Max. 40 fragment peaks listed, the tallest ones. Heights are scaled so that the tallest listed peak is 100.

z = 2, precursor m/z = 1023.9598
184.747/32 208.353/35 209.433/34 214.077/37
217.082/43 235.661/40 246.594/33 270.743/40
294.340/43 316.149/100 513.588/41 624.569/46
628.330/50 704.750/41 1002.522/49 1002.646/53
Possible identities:
* TDVLQAIDDAM(+15.99)GWFSSAGF - uncertain, 60%
* anything else - uncertain, 40%
Marked peaks: 217.082 [b2], 316.149 [b3], 628.330 [b6]

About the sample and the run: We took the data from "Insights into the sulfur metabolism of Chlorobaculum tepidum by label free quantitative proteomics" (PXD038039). In terms of species, the sample is from Chlorobaculum tepidum TLS. Sample details: material: whole cell lysate; time: 40 hours post incubation. Enzyme used for proteolysis: trypsin. Peptides were fragmented with HCD.